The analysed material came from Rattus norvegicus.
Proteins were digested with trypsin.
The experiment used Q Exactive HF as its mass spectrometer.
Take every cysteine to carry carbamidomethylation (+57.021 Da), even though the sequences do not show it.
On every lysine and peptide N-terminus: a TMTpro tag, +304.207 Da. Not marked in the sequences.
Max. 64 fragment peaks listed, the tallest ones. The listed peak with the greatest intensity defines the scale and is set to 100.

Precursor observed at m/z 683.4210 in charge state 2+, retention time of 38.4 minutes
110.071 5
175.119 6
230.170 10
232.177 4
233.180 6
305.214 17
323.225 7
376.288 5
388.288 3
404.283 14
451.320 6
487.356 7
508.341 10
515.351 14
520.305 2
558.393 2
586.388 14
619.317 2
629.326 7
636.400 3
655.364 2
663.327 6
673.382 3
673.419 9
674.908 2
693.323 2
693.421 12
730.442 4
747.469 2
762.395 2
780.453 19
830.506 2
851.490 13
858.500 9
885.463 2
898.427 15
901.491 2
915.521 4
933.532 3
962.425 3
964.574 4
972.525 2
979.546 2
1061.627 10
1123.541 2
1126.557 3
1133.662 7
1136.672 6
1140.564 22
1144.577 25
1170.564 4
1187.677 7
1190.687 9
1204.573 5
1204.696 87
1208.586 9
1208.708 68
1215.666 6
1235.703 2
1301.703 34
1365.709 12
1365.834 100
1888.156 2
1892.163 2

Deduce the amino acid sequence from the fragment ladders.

At charge 2+, a precursor m/z of 683.4210 gives a neutral mass of 1364.827 Da.

Start at 19.018 (water plus a proton) and follow the y series from the C-terminus:
y1 451.320: +432.302 = K(+304.21)
y2 508.341: +57.021 = G
y3 636.400: +128.059 = Q
y4 693.421: +57.021 = G
y5 780.453: +87.032 = S
y6 851.490: +71.037 = A
y7 964.574: +113.084 = L/I
Gap from the last y ion to MH+: 401.26 = P with the terminal +304.21

Series: b; read from: N-terminus; start: a proton (1.007):
b2 515.351: +514.344 = perhaps L/I + P, after taking off the terminal +304.21 (order unknown)
b3 586.388: +71.037 = A
b4 673.419: +87.031 = S
b5 730.442: +57.023 = G
b6 858.500: +128.058 = Q
b7 915.521: +57.021 = G
Gap between the last b ion and the whole peptide (MH+, less water): 432.30 = K(+304.21)

The matched peptide reads PLASGQGK and has a calculated mass of 1364.827 Da. Caveat: nothing in these steps tells L from I.

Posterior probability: 99%
Matched peaks: 451.320 [y1], 508.341 [y2], 636.400 [y3], 693.421 [y4], 780.453 [y5], 851.490 [y6], 964.574 [y7], 515.351 [b2], 586.388 [b3], 673.419 [b4], 730.442 [b5], 858.500 [b6], 915.521 [b7], 487.356 [a2], 558.393 [a3], 830.506 [a6], 674.908 [p-NH3++], 1365.834 [p], 305.214 [cleaved tag]